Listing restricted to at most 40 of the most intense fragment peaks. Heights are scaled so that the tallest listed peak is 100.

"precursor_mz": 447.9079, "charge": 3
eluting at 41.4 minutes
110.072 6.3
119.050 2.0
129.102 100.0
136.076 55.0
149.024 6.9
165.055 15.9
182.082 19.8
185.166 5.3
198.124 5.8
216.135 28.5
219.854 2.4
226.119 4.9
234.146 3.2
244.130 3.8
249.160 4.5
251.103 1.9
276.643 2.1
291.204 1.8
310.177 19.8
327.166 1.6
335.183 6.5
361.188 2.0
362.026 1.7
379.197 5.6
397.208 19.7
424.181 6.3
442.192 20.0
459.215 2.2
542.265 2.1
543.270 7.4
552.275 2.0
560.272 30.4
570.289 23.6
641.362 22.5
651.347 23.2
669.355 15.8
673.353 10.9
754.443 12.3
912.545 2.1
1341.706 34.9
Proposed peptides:
* (pyro)-QSKDKVIYSKY: 99%
PTMs: cyclisation to pyroglutamate on the N-terminus; Chemical formula: C62H96N14O19; Calculated mass: 1340.6976 Da; Protein: SNW domain-containing protein 1 (SNW1, Q13573); Location: 106-116; Protein's organism: Homo sapiens; Precursor neutral mass: 1340.702 Da
Annotation: {"136.076": "imm. Y", "182.082": "y1", "198.124": "internal SK-H2O", "216.135": "internal SK", "244.130": "internal KD", "251.103": "internal YS", "276.643": "b5-H2O++", "310.177": "y2", "327.166": "b3", "335.183": "b6++", "379.197": "y3-H2O", "397.208": "y3", "424.181": "b4-H2O", "442.192": "b4", "542.265": "y4-H2O", "552.275": "b5-H2O", "560.272": "y4", "570.289": "b5", "641.362": "a6", "651.347": "b6-H2O", "669.355": "b6", "673.353": "y5", "1341.706": "precursor"}

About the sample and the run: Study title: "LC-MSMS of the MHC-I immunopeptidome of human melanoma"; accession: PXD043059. The sample was prepared from Homo sapiens. Recorded for this sample: extract: MHC class I immunoprecipitated peptides. The spectra come from peptides that were not subjected to protease digestion. MS/MS acquired on orbitrap.